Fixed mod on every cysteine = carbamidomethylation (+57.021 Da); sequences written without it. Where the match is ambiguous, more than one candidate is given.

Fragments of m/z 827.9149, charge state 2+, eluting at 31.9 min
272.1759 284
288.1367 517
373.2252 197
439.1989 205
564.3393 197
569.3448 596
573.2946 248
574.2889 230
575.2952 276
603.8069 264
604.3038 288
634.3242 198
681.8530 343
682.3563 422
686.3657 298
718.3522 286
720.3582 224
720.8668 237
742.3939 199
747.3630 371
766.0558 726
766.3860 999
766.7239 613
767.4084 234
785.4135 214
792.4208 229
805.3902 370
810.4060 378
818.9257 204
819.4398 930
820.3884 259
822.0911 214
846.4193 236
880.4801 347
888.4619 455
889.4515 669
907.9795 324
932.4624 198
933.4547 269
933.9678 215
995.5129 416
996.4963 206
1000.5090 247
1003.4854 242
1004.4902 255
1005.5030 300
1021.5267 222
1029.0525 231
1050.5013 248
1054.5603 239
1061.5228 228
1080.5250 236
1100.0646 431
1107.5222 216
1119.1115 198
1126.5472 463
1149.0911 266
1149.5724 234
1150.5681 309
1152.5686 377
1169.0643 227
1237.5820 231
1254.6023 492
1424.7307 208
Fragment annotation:
880.48 → y8
995.51 → y9
1126.55 → y10
1254.60 → y11
1424.73 → y13
288.14 → b3
792.42 → y7-NH3
1237.58 → y11-NH3
Putative IDs:
1. VMGIQMDASFVITDK [probable]
Monoisotopic mass: 1653.8106 Da | Precursor mass error: +2.8 ppm | Bond coverage: 6 of 14 | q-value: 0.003

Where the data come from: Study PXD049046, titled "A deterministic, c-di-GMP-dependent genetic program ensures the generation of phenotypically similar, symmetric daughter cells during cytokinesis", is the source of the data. Taxon: Myxococcus xanthus. Conditions of this sample: material: cells; treatment: biotin 100 µM and cephalexin 35 µg/ml; time: 4 h; medium: 1% CTT liquid medium; extract: streptavidin enrichment of biotinylated proteins, on-bead tryptic digest. The protein sample was treated with trypsin for digestion. MS2 spectra: HCD, acquired on Orbitrap Exploris 480.